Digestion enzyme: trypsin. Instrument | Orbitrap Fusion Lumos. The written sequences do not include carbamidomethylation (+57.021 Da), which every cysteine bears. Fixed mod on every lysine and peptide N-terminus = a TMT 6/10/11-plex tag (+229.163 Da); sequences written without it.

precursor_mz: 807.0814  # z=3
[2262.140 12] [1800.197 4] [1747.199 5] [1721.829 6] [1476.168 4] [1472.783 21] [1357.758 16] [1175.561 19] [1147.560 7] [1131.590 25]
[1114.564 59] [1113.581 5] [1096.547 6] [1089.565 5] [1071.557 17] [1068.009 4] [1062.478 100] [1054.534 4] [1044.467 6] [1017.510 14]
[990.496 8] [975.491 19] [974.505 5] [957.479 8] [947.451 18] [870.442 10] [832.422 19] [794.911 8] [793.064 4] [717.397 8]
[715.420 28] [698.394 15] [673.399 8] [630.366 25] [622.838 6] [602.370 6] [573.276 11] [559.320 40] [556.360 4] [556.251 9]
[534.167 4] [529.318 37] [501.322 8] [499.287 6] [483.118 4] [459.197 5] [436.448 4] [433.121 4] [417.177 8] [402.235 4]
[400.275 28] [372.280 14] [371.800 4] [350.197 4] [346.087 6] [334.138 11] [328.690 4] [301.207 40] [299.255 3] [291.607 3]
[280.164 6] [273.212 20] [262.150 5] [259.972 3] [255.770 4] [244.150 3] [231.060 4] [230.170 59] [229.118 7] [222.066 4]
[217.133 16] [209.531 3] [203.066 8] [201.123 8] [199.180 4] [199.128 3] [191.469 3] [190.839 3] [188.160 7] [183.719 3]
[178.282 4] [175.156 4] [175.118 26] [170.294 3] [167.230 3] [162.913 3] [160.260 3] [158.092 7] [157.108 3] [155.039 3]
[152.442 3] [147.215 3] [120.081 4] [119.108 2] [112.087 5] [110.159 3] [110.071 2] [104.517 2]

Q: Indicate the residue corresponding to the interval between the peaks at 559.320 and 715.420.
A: The separation is 156.100, consistent with arginine (R) at residue mass 156.101.

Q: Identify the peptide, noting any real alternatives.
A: AVETSDDDLIPFGDRPTVSR
Certainty: confident, 99%

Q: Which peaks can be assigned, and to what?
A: y1+ 175.118, y2+ 262.150, y5+ 559.320, y5++ 280.164, y6+ 715.420, y10+ 1131.590, y11++ 622.838, y12+ 1357.758, y13+ 1472.783, b1+ 301.207, b2+ 400.275, b3+ 529.318, b4+ 630.366, b5+ 717.397, b6+ 832.422, b7+ 947.451, b8+ 1062.478, b9+ 1175.561, y1-H2O+ 157.108, y1-NH3+ 158.092, y6-NH3+ 698.394, y8-NH3+ 870.442, y9-NH3+ 1017.510, y10-H2O+ 1113.581, y10-NH3+ 1114.564, b8-H2O+ 1044.467, a1+ 273.212, a2+ 372.280, a3+ 501.322, a4+ 602.370, a9+ 1147.560, internal TV 201.123, internal SD 203.066, internal VE 229.118, internal DD 231.060, internal DDD 346.087, internal PFGD 417.177, internal SDDD 433.121, internal PFGDR 573.276, imm(R-NH3) 112.087, imm(F) 120.081, intact tag 230.170

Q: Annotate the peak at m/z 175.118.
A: That peak, m/z 175.118, is y1+: the last residue (R), charge 1+.

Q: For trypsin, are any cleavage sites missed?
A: There are none.